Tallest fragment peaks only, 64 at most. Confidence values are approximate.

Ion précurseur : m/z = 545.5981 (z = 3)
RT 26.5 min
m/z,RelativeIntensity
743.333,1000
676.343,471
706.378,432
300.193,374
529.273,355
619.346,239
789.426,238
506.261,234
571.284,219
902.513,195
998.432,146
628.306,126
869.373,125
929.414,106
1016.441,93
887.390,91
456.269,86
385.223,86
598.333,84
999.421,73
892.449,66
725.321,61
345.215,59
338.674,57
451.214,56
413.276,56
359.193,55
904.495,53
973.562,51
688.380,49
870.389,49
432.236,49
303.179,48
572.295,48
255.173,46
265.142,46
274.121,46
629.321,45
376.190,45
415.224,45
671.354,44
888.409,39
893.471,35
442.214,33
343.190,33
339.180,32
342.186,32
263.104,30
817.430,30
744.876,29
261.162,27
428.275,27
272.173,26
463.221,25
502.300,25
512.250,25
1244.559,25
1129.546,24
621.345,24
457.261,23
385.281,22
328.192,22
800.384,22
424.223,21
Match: RVEADGDWSLFDPK
Probability: 0.99
Also possible: none in contention
PTMs: none
Chemical formula: C73H107N19O24
Precursor mass error: -0.7 ppm
Intensity explained: 47%
Backbone bonds with an ion: 8 of 13
Organism: Myxococcus xanthus
Assignments: int(LF) at 261.16, int(FD) at 263.10, int(WS) at 274.12, y3 at 359.19, int(LFD) at 376.19, b3 at 385.22, int(SLFD) at 463.22, y4 at 506.26, b5 at 571.28, y5 at 619.35, b6 at 628.31, y6 at 706.38, b7-18 at 725.32, b7 at 743.33, b8 at 929.41, b9-18 at 998.43, b9-17 at 999.42, b9 at 1016.44

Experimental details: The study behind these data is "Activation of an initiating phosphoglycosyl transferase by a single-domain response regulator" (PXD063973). The material is from Myxococcus xanthus DK 1622. The sample: strain: DK1622 background; material: cells. Protease for the digest: trypsin. Mass spectrometer Orbitrap Exploris 480, fragmentation HCD.